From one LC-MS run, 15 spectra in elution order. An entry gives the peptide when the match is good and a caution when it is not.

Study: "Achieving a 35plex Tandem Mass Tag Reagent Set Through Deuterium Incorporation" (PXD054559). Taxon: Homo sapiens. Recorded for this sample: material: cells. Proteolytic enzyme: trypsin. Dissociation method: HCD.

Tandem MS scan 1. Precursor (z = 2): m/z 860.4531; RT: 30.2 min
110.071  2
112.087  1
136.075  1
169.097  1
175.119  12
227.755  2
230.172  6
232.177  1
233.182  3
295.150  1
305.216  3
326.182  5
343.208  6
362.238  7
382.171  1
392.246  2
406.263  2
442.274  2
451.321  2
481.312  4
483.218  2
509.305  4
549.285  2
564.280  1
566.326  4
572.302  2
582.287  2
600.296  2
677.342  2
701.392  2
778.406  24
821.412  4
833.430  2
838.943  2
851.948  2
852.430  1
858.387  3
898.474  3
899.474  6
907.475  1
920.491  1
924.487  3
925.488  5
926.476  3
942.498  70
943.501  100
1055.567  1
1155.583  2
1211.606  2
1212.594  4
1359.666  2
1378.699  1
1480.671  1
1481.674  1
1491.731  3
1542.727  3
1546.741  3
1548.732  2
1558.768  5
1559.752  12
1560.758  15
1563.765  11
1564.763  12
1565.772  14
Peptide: [TMTpro]-GFGPDPGSGTTVPAR
How sure: very strong, 99%
Close rivals: -
Theoretical neutral mass: 1718.8912 Da
Bonds covered: 8 of 14
Organism: Homo sapiens
Residues whose order the peaks leave open: P4-D5, P6-S8, G9-T11, P13-A14
Fragment annotation:
mz,ion
112.087,immonium R-NH3
175.119,y1
305.216,whole tag
326.182,y3-NH3
343.208,y3
362.238,b1
442.274,y4
481.312,a2
509.305,b2
566.326,b3
701.392,y7
778.406,b5
851.948,p-NH3²⁺
924.487,y10-H2O
942.498,y10
1211.606,y13

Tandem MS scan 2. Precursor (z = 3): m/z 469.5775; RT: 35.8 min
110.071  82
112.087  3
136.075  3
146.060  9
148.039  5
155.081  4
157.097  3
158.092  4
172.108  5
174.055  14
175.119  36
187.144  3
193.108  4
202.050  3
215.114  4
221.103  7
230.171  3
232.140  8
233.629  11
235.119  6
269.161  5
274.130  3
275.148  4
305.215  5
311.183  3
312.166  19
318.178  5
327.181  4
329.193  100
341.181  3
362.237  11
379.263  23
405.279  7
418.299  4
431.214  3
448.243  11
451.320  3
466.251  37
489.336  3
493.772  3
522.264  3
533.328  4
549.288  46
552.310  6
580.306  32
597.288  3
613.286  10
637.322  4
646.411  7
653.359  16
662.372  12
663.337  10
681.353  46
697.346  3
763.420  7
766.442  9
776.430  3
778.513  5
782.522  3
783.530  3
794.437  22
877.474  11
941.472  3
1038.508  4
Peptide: [TMTpro]-GW[Dioxidation]TLM[Oxidation]HPGR
How sure: strong, 90%
Close rivals: -
Theoretical neutral mass: 1405.7097 Da
Bonds covered: 8 of 8
Organism: Homo sapiens
Residues whose order the peaks leave open: none
Fragment annotation:
mz,ion
110.071,immonium H
112.087,immonium R-NH3
155.081,internal PG
158.092,y1-NH3
175.119,y1
215.114,y2-NH3
232.140,y2
233.629,y4²⁺
235.119,internal HP
305.215,whole tag
311.183,y3-H2O
312.166,y3-NH3
329.193,y3
362.237,b1
448.243,y4-H2O
466.251,y4
549.288,y5-CH4SO
552.310,a2
580.306,b2
613.286,y5
653.359,a3
662.372,y6-CH4SO
663.337,b3-H2O
681.353,b3
763.420,y7-CH4SO
766.442,a4
776.430,b4-H2O
794.437,b4
877.474,b5-CH4SO
941.472,b5

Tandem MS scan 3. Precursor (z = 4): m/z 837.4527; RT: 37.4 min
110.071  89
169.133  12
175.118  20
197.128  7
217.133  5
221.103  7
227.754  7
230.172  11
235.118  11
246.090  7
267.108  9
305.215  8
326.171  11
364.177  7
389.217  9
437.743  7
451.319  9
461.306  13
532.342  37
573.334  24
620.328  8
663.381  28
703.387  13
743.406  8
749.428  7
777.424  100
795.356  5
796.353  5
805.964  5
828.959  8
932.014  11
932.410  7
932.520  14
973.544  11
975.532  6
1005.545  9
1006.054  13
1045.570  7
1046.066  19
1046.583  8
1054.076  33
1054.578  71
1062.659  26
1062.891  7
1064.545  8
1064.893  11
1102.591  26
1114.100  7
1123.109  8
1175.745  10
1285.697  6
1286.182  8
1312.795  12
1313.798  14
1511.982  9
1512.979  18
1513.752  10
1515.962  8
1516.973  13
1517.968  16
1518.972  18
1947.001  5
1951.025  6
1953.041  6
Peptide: [TMTpro]-GVAMNPVEHPFGGGNHQHIGK[TMTpro]PSTIR via the M+1 peak
How sure: moderate, 65%
Close rivals: [TMTpro]-GVAMNPVEHPFGGGN[Deamidated]HQHIGK[TMTpro]PSTIR (very weak, 20%); something unlisted (very weak, 15%)
Organism: Homo sapiens
Fragment annotation for the leading candidate:
mz,ion
110.071,immonium H
169.133,internal PV-CO
175.118,y1
197.128,internal PV
235.118,internal HP
246.090,internal MN
267.108,internal EH
305.215,whole tag
326.171,internal PVE
461.306,b2
532.342,b3
573.334,y5
620.328,b9²⁺
663.381,b4
749.428,a5
777.424,b5
932.014,y15²⁺
932.520,y15²⁺+i
973.544,b7
1005.545,y16²⁺
1006.054,y16²⁺+i
1045.570,y17-NH3²⁺
1046.066,y17-NH3²⁺+i
1054.076,y17²⁺
1054.578,y17²⁺+i
1062.659,y7
1102.591,b8
1114.100,y18-NH3²⁺
1175.745,y8
1312.795,y9
1313.798,y9+i

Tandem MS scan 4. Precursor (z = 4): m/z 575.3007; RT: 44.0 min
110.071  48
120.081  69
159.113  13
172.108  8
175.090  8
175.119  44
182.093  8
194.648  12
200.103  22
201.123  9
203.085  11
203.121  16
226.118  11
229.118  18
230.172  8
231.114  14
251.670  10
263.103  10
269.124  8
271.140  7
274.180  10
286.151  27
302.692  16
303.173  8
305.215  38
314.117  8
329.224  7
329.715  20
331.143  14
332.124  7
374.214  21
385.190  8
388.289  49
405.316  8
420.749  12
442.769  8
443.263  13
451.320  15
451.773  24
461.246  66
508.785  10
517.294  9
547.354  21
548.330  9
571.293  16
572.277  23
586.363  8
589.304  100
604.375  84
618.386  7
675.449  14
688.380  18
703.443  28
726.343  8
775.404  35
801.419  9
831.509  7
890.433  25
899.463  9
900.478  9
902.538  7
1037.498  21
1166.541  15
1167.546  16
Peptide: K[TMTpro]NGVQAMVEFDSVQSAQR
How sure: very strong, 98%
Close rivals: -
Theoretical neutral mass: 2297.1759 Da
Bonds covered: 16 of 17
Organism: Homo sapiens
Residues whose order the peaks leave open: K1-N2
Fragment annotation:
mz,ion
120.081,immonium F
172.108,internal QA-CO
175.090,internal AM-CO
175.119,y1
200.103,internal QA
201.123,internal VE-CO
203.085,internal AM
203.121,internal MV-CO
229.118,internal VE
231.114,internal MV
263.103,internal FD
271.140,internal NGV
274.180,b2²⁺
286.151,y2-NH3
302.692,b3²⁺
303.173,y2
305.215,whole tag
331.143,internal QAM
374.214,y3
405.316,a1
442.769,b6-H2O²⁺
443.263,b6-NH3²⁺
451.773,b6²⁺
461.246,y4
508.785,b7-NH3²⁺
517.294,b7²⁺
547.354,b2
571.293,y5-H2O
572.277,y5-NH3
586.363,b3-H2O
589.304,y5
604.375,b3
675.449,a4
688.380,y6
703.443,b4
775.404,y7
831.509,b5
890.433,y8
902.538,b6
1037.498,y9
1166.541,y10
1167.546,y10+i

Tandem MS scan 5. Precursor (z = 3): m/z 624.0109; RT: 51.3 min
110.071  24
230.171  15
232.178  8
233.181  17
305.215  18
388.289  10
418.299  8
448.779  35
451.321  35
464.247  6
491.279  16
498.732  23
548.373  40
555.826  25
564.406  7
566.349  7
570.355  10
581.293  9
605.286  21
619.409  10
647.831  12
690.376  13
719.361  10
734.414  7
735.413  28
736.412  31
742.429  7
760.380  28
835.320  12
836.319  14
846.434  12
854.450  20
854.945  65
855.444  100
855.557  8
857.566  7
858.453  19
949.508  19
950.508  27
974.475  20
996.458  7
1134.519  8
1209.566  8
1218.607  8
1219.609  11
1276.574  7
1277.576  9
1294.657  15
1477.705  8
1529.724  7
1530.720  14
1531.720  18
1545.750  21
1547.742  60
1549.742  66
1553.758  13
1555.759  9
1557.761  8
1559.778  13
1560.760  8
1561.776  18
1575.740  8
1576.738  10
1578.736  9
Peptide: not identified

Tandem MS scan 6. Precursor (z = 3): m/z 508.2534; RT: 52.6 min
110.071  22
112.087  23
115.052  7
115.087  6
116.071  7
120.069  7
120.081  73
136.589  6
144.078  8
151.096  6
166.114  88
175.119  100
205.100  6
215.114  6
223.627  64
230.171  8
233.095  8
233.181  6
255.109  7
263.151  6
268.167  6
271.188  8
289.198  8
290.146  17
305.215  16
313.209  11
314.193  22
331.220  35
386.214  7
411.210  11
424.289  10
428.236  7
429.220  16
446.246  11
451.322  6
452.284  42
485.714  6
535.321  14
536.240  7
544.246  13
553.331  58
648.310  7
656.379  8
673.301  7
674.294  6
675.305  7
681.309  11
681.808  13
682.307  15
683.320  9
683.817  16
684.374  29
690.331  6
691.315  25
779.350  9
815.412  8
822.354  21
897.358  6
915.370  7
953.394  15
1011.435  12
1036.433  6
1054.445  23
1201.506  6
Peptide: [TMTpro]-FTMMFDDRR
How sure: very strong, 99%
Close rivals: -
Theoretical neutral mass: 1521.7393 Da
Bonds covered: 7 of 8
Organism: Homo sapiens
Residues whose order the peaks leave open: F5-D6
Fragment annotation:
mz,ion
112.087,immonium R-NH3
120.081,immonium F
166.114,y2²⁺
175.119,y1
205.100,internal TM-CO
215.114,y3-NH3²⁺
223.627,y3²⁺
233.095,internal TM
305.215,whole tag
313.209,y2-H2O
314.193,y2-NH3
331.220,y2
424.289,a1
428.236,y3-H2O
429.220,y3-NH3
446.246,y3
452.284,b1
485.714,y7²⁺
535.321,b2-H2O
536.240,y8²⁺
544.246,y4-NH3
553.331,b2
656.379,a3
684.374,b3
690.331,y5-H2O
691.315,y5-NH3
815.412,b4
822.354,y6-NH3
953.394,y7-NH3
1054.445,y8-NH3

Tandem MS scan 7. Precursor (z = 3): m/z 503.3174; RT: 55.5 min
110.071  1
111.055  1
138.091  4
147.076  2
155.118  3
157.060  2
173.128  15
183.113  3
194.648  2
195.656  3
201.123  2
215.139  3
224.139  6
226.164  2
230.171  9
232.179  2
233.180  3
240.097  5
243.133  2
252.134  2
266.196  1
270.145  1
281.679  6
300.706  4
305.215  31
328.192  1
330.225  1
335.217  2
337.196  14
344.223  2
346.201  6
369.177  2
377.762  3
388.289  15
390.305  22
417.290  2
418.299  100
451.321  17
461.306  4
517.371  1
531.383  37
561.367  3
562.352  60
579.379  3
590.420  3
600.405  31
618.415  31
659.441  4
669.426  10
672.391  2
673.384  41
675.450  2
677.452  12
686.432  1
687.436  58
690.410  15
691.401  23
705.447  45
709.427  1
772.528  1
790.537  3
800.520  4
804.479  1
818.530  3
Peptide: unknown

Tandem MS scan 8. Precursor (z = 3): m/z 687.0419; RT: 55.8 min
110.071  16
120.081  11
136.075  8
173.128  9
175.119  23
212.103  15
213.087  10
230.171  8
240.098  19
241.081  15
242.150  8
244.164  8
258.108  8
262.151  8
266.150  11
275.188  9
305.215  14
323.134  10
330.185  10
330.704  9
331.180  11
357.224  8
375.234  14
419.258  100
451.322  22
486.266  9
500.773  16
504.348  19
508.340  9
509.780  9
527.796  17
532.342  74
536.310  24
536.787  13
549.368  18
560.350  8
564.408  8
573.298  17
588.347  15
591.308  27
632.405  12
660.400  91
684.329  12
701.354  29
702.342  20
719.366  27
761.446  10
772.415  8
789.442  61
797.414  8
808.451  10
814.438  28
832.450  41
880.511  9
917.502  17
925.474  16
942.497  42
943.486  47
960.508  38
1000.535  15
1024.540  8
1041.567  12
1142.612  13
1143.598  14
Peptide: [TMTpro]-NLQEQTVQLQSE[Dehydrated]LSR
How sure: weak, 40%
Close rivals: [TMTpro]-NLQEQTVQLQS[Dehydrated]ELSR (very weak, 15%); [TMTpro]-NLQEQT[Dehydrated]VQLQSELSR (very weak, 15%); something unlisted (very weak, 30%)
Too few site-determining ions to place the modification firmly.
Fragment annotation for the leading candidate:
mz,ion
175.119,y1
240.098,internal QE-H2O
242.150,internal LQ
258.108,internal QE
262.151,y2
305.215,whole tag
357.224,y3-H2O
375.234,y3
419.258,b1
486.266,y4
504.348,a2
532.342,b2
573.298,y5
632.405,a3
660.400,b3
684.329,y6-NH3
701.354,y6
761.446,a4
772.415,b4-NH3
789.442,b4
797.414,y7-NH3
814.438,y7
917.502,b5
925.474,y8-NH3
942.497,y8
1000.535,b6-H2O
1024.540,y9-NH3
1041.567,y9
1142.612,y10

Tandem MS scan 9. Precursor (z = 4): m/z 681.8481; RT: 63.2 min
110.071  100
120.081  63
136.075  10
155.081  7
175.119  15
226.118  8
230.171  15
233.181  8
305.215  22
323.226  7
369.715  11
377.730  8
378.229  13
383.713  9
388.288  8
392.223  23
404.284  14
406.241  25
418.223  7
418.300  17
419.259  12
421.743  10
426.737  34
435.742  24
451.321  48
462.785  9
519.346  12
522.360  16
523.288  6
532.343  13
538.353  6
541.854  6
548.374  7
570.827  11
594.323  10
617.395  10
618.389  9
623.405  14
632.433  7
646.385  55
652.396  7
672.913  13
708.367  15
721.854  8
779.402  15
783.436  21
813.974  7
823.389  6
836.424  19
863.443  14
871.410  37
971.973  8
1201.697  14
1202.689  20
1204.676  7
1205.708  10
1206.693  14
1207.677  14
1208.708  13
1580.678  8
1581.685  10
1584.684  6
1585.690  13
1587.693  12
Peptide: [TMTpro]-NLNHSLPSDFTFQNMNSK[TMTpro] + a sodium ion in place of a proton (+21.982 Da) (site open)
How sure: strong, 90%
Close rivals: -
Organism: Homo sapiens
Fragment annotation:
mz,ion
110.071,immonium H
120.081,immonium F
305.215,whole tag
383.713,b4-NH3²⁺
392.223,b4²⁺
419.259,b1
426.737,b5-H2O²⁺
435.742,b5²⁺
451.321,y1
532.343,b2
538.353,y2
618.389,a3
646.385,b3
652.396,y3
871.410,y12²⁺

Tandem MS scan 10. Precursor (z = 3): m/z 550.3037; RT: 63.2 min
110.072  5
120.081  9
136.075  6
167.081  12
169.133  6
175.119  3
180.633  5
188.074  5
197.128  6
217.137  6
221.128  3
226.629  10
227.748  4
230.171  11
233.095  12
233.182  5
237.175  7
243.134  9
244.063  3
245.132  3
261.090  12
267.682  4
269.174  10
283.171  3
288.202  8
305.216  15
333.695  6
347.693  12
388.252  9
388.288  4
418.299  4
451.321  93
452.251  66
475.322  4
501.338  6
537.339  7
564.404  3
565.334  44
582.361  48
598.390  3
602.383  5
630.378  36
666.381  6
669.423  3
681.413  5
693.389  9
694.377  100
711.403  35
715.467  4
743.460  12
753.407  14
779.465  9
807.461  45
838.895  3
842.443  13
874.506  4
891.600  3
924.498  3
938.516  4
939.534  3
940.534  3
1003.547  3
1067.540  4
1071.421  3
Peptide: [TMTpro]-M[Oxidation]IEIMEMK[TMTpro]
How sure: very strong, 99%
Close rivals: -
Theoretical neutral mass: 1647.8895 Da
Bonds covered: 7 of 7
Organism: Homo sapiens
Residues whose order the peaks leave open: none
Fragment annotation:
mz,ion
217.137,internal IM-CO
233.095,internal ME-CO
243.134,internal IE
245.132,internal IM
261.090,internal ME
283.171,y2-NH3²⁺
305.216,whole tag
347.693,y3-NH3²⁺
451.321,y1
452.251,b1
501.338,b2-CH4SO
537.339,a2
565.334,b2
582.361,y2
630.378,b3-CH4SO
666.381,a3
693.389,y3-H2O
694.377,b3
711.403,y3
743.460,b4-CH4SO
779.465,a4
807.461,b4
842.443,y4
874.506,b5-CH4SO
1003.547,b6-CH4SO
1067.540,b6

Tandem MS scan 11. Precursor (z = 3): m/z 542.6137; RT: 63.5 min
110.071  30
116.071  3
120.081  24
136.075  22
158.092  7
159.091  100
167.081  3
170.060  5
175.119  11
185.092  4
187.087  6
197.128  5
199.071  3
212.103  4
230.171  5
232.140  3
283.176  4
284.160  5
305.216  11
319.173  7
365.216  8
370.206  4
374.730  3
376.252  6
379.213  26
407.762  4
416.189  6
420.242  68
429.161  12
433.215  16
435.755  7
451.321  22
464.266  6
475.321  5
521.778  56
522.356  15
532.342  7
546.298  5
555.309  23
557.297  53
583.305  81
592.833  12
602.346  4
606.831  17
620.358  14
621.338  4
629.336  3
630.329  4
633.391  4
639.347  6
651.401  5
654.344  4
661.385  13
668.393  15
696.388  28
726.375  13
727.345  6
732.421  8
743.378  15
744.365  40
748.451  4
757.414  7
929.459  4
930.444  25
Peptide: no peptide assigned

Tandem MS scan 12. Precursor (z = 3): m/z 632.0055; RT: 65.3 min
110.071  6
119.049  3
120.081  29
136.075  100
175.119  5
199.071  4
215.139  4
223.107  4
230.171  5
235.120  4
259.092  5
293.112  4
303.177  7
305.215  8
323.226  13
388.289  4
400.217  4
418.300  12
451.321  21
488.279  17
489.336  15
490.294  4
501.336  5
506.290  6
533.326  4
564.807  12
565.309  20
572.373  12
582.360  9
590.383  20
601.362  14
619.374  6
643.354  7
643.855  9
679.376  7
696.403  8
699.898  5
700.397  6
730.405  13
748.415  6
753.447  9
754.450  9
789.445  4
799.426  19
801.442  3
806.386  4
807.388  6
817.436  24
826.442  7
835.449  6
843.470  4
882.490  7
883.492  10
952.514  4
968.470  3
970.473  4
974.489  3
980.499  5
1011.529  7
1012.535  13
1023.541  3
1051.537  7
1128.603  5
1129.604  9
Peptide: unknown

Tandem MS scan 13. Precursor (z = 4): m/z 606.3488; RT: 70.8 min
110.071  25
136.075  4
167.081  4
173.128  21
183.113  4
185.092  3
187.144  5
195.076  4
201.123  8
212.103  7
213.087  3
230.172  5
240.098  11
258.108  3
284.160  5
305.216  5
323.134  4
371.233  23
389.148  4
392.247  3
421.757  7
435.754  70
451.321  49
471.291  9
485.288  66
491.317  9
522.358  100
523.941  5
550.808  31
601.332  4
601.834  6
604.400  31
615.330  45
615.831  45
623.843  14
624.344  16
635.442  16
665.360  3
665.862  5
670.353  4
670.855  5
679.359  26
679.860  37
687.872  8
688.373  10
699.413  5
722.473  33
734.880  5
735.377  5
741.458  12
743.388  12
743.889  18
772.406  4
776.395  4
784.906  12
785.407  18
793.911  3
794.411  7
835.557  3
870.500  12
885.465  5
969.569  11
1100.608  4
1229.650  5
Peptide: [TMTpro]-SVLHEVMEQQTLSIAK[TMTpro] via the M+1 peak
How sure: very strong, 99%
Close rivals: -
Theoretical neutral mass: 2420.3594 Da
Bonds covered: 15 of 15
Organism: Homo sapiens
Residues whose order the peaks leave open: none
Fragment annotation:
mz,ion
110.071,immonium H
173.128,internal LS-CO
183.113,internal LS-H2O
201.123,internal LS
240.098,internal EQ-H2O
258.108,internal EQ
305.216,whole tag
371.233,b4²⁺
389.148,internal MEQ
392.247,b1
435.754,b5²⁺
451.321,y1
485.288,b6²⁺
491.317,b2
522.358,y2
550.808,b7²⁺
604.400,b3
615.330,b8²⁺
615.831,b8²⁺+i
635.442,y3
670.353,b9-H2O²⁺
670.855,b9-H2O²⁺+i
679.359,b9²⁺
679.860,b9²⁺+i
722.473,y4
734.880,b10-NH3²⁺
735.377,b10-NH3²⁺+i
741.458,b4
743.388,b10²⁺
743.889,b10²⁺+i
784.906,b11-H2O²⁺
785.407,b11-H2O²⁺+i
793.911,b11²⁺
794.411,b11²⁺+i
835.557,y5
870.500,b5
885.465,b13-NH3²⁺
969.569,b6
1100.608,b7
1229.650,b8

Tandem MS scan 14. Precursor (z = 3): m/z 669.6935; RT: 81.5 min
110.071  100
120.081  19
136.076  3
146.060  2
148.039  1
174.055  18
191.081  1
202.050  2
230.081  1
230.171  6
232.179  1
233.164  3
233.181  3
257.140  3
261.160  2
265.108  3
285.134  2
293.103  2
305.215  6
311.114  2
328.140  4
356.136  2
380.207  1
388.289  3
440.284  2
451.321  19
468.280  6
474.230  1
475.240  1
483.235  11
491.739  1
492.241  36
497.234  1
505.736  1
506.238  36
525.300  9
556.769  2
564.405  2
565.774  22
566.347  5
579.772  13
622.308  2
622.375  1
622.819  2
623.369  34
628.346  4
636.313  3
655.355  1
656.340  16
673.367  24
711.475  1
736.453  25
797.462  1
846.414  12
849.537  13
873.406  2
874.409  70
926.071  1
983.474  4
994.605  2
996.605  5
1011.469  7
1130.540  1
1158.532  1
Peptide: [TMTpro]-YGMW[Dioxidation]HFLLGDK[TMTpro]
How sure: strong, 90%
Close rivals: -
Theoretical neutral mass: 2006.0581 Da
Bonds covered: 10 of 10
Organism: Homo sapiens
Residues whose order the peaks leave open: none
Fragment annotation:
mz,ion
110.071,immonium H
120.081,immonium F
136.076,immonium Y
233.164,internal FL-CO
257.140,internal HF-CO
261.160,internal FL
285.134,internal HF
305.215,whole tag
328.140,internal W[Dioxidation]H-CO
356.136,internal W[Dioxidation]H
440.284,a1
451.321,y1
468.280,b1
497.234,b5-H2O²⁺
506.238,b5²⁺
525.300,b2
566.347,y2
579.772,b6²⁺
623.369,y3
628.346,a3
636.313,b7²⁺
656.340,b3
736.453,y4
846.414,a4
849.537,y5
874.409,b4
983.474,a5
996.605,y6
1011.469,b5
1130.540,a6
1158.532,b6

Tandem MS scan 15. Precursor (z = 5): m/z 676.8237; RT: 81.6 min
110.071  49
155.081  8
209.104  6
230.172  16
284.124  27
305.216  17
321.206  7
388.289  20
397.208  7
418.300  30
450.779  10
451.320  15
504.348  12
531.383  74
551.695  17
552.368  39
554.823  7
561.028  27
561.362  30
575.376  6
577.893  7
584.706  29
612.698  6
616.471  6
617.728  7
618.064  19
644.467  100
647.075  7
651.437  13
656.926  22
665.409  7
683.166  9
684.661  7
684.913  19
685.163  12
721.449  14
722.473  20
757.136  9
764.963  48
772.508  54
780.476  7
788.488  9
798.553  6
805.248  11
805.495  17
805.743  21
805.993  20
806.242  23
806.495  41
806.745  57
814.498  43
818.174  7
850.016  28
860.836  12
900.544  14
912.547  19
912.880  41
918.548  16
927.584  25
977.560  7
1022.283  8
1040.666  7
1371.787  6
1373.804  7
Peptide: [TMTpro]-LLLPGELAK[TMTpro]HAVSEGTK[TMTpro]AVTK[TMTpro] via the M+1 peak
How sure: very strong, 99%
Close rivals: -
Theoretical neutral mass: 3378.0756 Da
Bonds covered: 16 of 20
Residues whose order the peaks leave open: P4-E6, A8-K9, G15-T16
Fragment annotation:
mz,ion
110.071,immonium H
155.081,internal PG
209.104,internal HA
284.124,internal PGE
305.216,whole tag
397.208,internal LPGE
418.300,b1
451.320,y1
504.348,internal AK[TMTpro]
531.383,b2
552.368,y2
561.028,b10³⁺
561.362,b10³⁺+i
577.893,y5²⁺
584.706,b11³⁺
612.698,y12³⁺
616.471,a3
617.728,b12³⁺
618.064,b12³⁺+i
644.467,b3
651.437,y3
656.926,y7²⁺
721.449,y8²⁺
722.473,y4
764.963,y9²⁺
772.508,b9²⁺
780.476,y14³⁺
805.495,y10-H2O²⁺
805.993,y10-H2O²⁺+i
814.498,y10²⁺
818.174,y15³⁺
850.016,y11²⁺
900.544,internal PGELAK[TMTpro]
912.547,y18³⁺
912.880,y18³⁺+i
918.548,y12²⁺
927.584,b6
1040.666,b7